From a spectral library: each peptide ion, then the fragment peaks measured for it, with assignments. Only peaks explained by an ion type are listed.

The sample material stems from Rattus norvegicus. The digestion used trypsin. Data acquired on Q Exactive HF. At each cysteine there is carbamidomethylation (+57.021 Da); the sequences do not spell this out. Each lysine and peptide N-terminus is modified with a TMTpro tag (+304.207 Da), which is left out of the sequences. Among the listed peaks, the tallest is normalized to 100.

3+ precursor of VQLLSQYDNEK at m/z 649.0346
BEGIN PEAKS
[136.076,27] "imm Y"
[216.098,10] "int SQ"
[305.215,15] "whole tag"
[404.283,25] "b1"
[451.320,61] "y1"
[532.342,82] "b2"
[562.352,7] "y2-H2O"
[580.363,16] "y2"
[617.432,10] "a3"
[645.426,100] "b3"
[694.406,22] "y3"
[758.510,12] "b4"
[809.433,8] "y4"
END PEAKS
Confidence in the match: 99%

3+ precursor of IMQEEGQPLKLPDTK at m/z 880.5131
BEGIN PEAKS
[305.214,21] "whole tag"
[418.298,28] "b1"
[451.320,19] "y1"
[549.339,14] "b2"
[552.368,30] "y2"
[677.398,13] "b3"
[756.531,13] "int PLKL"
[764.448,100] "y4"
[806.440,18] "b4"
[877.532,34] "y5"
[935.483,17] "b5"
[992.504,11] "b6"
[1092.568,11] "a7"
[1120.563,55] "b7"
[1309.835,15] "y6"
[1330.701,11] "b9"
[1519.971,52] "y8"
[1735.008,11] "a10"
[1763.001,65] "b10"
[1876.086,45] "b11"
[2088.167,11] "b13"
END PEAKS
Confidence in the match: 99%